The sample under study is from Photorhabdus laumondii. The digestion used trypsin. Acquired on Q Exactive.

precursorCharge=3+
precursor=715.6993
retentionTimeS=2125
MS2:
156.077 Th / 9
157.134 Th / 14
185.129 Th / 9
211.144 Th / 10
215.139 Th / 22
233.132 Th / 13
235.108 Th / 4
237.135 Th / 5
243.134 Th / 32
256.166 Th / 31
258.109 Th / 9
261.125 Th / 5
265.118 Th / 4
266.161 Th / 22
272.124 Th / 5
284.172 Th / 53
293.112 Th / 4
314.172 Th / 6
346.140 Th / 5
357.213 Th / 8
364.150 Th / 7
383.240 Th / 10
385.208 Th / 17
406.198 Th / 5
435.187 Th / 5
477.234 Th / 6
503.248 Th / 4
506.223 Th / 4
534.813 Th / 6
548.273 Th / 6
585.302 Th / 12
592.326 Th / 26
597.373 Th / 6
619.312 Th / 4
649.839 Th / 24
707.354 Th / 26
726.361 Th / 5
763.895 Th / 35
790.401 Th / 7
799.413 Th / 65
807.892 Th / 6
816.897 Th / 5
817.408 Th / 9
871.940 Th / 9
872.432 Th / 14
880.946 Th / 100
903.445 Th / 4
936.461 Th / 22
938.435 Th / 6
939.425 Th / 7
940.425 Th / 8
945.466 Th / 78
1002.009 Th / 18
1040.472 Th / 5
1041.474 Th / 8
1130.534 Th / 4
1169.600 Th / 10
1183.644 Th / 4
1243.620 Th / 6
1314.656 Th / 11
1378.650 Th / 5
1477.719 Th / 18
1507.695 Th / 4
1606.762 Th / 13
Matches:
#1 AAIEYAIDN(+0.98)DRESVTLVHK	99%
Mods: deamidation on N9
Precursor mass error: +0.5 ppm
Explained intensity: 77%
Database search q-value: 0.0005
Protein: Isocitrate dehydrogenase [NADP] (GPY51_01380, A0A6L9JME1)
Neutral mass: 2144.076 Da
Assignments: internal-AI-CO = 157.134; internal-AI = 185.129; internal-TL = 215.139; internal-YA = 235.108; internal-VH = 237.135; internal-IE = 243.134; b3 = 256.166; internal-EY-CO = 265.118; y2-H2O = 266.161; y2 = 284.172; internal-EY = 293.112; internal-AIE = 314.172; internal-EYA-H2O = 346.140; a4 = 357.213; internal-EYA = 364.150; y3 = 383.240; b4 = 385.208; internal-IEY = 406.198; internal-AIEY = 477.234; y9++ = 534.813; b5 = 548.273; y10++ = 592.326; y5 = 597.373; b6 = 619.312; y11++ = 649.839; y12++ = 707.354; y13++ = 763.895; y14-H2O++ = 790.401; y14++ = 799.413; y15-H2O++ = 871.940; y15-NH3++ = 872.432; y15++ = 880.946; y16-H2O++ = 936.461; y16++ = 945.466; y17++ = 1002.009; y10 = 1183.644